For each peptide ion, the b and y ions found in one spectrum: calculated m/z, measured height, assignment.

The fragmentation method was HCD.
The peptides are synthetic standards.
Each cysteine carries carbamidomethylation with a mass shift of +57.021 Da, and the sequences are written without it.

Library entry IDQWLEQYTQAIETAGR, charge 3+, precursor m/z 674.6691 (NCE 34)
175.119/21 y1
229.118/17 b2
232.140/14 y2
303.178/17 y3
323.680/3 y6(2+)
357.177/38 b3
404.225/55 y4
533.268/100 y5
543.256/27 b4
646.352/82 y6
656.340/13 b5
717.389/88 y7
785.383/10 b6
845.448/49 y8
913.441/12 b7
946.495/38 y9
1076.505/8 b8
1109.559/16 y10
1237.617/6 y11
1366.660/9 y12

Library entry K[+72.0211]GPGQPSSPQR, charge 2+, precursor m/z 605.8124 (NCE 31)
175.119/21 y1
258.145/18 b2
287.651/1 y5(2+)
303.178/1 y2
319.169/1 b6(2+)
336.177/2 y6(2+)
355.198/4 b3
400.230/12 y3
412.219/7 b4
477.244/33 y9(2+)
487.262/5 y4
505.754/4 y10(2+)
540.278/21 b5
574.294/7 y5
671.347/100 y6
724.362/1 b7
799.406/9 y7
811.394/1 b8
856.427/6 y8
953.480/20 y9
1010.501/12 y10
1036.506/1 b10

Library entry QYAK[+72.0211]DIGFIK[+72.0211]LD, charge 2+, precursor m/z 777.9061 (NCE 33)
247.129/100 y2
292.129/18 b2
363.166/49 b3
447.245/57 y3
563.282/19 b4
678.309/34 b5
791.393/45 b6
848.415/42 b7
995.483/76 b8
1108.567/61 b9

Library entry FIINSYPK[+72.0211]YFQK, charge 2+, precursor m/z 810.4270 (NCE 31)
147.113/33 y1
261.160/100 b2
275.171/12 y2
374.244/5 b3
422.240/11 y3
441.740/15 y6(2+)
575.319/1 b5
585.303/39 y4
736.893/6 y11(2+)
737.374/11 b11(2+)
738.382/4 b6
785.419/5 y5
882.472/94 y6
1035.551/1 b8
1045.535/15 y7
1132.567/29 y8
1198.614/2 b9
1246.610/33 y9
1359.694/6 y10

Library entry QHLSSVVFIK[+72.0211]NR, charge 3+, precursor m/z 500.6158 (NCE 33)
175.119/17 y1
245.143/2 y3(2+)
266.125/9 b2
289.162/16 y2
301.685/6 y4(2+)
375.219/5 y5(2+)
379.209/12 b3
466.241/4 b4
474.287/1 y7(2+)
489.278/76 y3
553.273/10 b5
602.362/66 y4
606.343/5 b10(2+)
652.341/29 b6
749.430/100 y5
751.410/18 b7
848.499/13 y6
898.478/4 b8

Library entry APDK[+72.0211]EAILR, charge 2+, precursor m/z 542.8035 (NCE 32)
169.097/14 b2
175.119/34 y1
284.124/8 b3
288.203/19 y2
401.245/1 y6(2+)
401.287/13 y3
472.324/18 y4
484.240/7 b4
507.285/100 y8(2+)
601.367/20 y5
613.283/4 b5
684.320/5 b6
797.404/3 b7
801.483/24 y6
916.510/42 y7
1013.563/7 y8

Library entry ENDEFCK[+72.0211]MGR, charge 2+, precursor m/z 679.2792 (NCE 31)
175.119/47 y1
232.140/100 y2
244.093/54 b2
363.181/92 y3
435.702/5 y6(2+)
488.162/4 b4
563.297/55 y4